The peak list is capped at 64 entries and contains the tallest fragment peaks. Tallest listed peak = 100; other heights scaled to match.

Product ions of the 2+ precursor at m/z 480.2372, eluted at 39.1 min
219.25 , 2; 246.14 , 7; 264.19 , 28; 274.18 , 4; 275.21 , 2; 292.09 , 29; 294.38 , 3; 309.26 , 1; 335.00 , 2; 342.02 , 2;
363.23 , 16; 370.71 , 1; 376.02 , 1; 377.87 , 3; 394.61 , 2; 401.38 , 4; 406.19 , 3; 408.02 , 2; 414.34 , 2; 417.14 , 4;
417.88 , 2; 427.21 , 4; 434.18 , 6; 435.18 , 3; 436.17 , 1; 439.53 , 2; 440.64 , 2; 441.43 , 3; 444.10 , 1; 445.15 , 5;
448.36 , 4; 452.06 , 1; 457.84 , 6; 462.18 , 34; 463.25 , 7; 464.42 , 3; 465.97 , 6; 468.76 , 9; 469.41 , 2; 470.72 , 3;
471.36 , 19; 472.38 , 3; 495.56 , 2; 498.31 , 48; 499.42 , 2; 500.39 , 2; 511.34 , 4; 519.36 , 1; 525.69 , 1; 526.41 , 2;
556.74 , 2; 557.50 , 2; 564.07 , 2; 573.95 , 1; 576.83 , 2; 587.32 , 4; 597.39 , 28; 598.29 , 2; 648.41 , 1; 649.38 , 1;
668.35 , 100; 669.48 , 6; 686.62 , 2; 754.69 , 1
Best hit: [+57.0215]-SFAVGM[+15.9949]FK
P(correct): 80%
Precursor neutral mass: 958.460 Da
Annotated peaks: a(2) at 264.19, b(2)-H2O at 274.18, b(2) at 292.09, b(3) at 363.23, b(4) at 462.18, b(4) isotope at 463.25, prec-H2O++ at 471.36, y(4) at 498.31, y(4) isotope at 499.42, y(5) at 597.39, y(5) isotope at 598.29, y(6) at 668.35, y(6) isotope at 669.48

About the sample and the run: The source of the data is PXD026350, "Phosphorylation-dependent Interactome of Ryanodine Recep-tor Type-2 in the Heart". Organism of origin: Mus musculus. Recorded for this sample: material: heart ventricle lysate; treatment: no antibody (beads only). Protein digestion was performed with trypsin. For these measurements the instrument was LTQ Orbitrap Discovery and fragmentation was done by CID. Fragment tolerance: 0.5 m/z.